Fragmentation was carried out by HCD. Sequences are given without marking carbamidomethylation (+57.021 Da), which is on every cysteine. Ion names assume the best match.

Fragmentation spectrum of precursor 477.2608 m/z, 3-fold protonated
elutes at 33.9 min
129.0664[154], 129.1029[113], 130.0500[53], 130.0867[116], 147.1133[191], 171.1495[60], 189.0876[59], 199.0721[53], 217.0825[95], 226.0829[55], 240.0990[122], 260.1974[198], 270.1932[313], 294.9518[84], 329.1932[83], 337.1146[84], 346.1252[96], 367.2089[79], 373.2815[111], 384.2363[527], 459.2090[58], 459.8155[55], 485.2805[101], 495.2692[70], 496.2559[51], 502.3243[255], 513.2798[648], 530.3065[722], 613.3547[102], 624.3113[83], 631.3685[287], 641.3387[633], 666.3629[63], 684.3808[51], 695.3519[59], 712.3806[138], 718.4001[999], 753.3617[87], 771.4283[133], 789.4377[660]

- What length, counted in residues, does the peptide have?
  The peptide has 12 residues.

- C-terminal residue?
  Lysine, symbol K.

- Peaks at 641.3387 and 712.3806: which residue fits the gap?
  The residue mass of alanine (A) is 71.0371, which matches the gap of 71.0419.

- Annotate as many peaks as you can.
  y(1)-H2O (129.1029); y(1)-NH3 (130.0867); y(1) (147.1133); internal SE-CO (189.0876); internal SE-H2O (199.0721); internal SE (217.0825); y(2) (260.1974); b(2) (270.1932); internal SEE (346.1252); b(3)-NH3 (367.2089); y(3) (373.2815); b(3) (384.2363); internal SEEI (459.2090); b(4)-H2O (495.2692); b(4)-NH3 (496.2559); y(4) (502.3243); b(4) (513.2798); y(5)-H2O (613.3547); b(5)-NH3 (624.3113); y(5) (631.3685); b(5) (641.3387); a(6) (684.3808); b(6)-NH3 (695.3519); b(6) (712.3806); y(6) (718.4001); y(7)-H2O (771.4283); y(7) (789.4377)

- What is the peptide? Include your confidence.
  RLNEQASEEILK (prob. 99%)

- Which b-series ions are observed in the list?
  b2, b3, b4, b5 and b6.

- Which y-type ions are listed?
  y1, y2, y3, y4, y5, y6 and y7.